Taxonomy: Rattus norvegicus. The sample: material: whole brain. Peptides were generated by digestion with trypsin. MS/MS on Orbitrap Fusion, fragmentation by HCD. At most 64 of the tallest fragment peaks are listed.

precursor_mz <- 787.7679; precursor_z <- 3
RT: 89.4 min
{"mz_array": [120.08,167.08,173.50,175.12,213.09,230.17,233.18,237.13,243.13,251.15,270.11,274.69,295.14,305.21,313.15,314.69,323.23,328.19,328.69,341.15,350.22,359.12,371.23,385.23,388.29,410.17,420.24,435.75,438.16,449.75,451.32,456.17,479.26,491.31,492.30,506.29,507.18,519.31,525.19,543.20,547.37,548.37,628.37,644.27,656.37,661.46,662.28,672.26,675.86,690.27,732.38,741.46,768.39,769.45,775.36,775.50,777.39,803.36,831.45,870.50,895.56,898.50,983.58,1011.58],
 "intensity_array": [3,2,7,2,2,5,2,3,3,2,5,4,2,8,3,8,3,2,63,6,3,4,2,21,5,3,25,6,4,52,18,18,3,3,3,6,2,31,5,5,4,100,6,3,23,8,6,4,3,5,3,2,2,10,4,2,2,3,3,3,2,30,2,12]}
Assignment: (+304.21)-DVHLEIPDGADSFIPK(+304.21)
Match confidence: 99%
Modifications: a TMTpro tag on the N-terminus and a TMTpro tag on K16; Molecular formula: C95[13C]14H171N21[15N]4O32; Monoisotopic mass: 2360.2873 Da; Mass error: -2.3 ppm; Explained intensity: 82%; From protein: RAB11-binding protein RELCH (Relch, A0A8I5ZRA1); Observed mass: 2360.282 Da; Order not shown by the fragments: P7-D11
Peak labels: 120.08 (Imm-F); 213.09 (internal PD); 237.13 (internal VH); 243.13 (internal LE); 251.15 (internal HL); 270.11 (internal PDG); 274.69 (y2++); 305.21 (tag ion); 328.69 (b3++); 341.15 (internal PDGA); 350.22 (internal VHL); 359.12 (internal DGAD); 385.23 (b4++); 420.24 (b1+); 449.75 (b5++); 451.32 (y1+); 456.17 (internal PDGAD); 479.26 (internal VHLE); 491.31 (a2+); 506.29 (b6++); 519.31 (b2+); 543.20 (internal PDGADS); 548.37 (y2+); 628.37 (a3+); 656.37 (b3+); 661.46 (y3+); 675.86 (y10++); 741.46 (a4+); 768.39 (b12-H2O++); 769.45 (b4+); 777.39 (b12++); 870.50 (a5+); 895.56 (y5+); 898.50 (b5+); 983.58 (a6+); 1011.58 (b6+)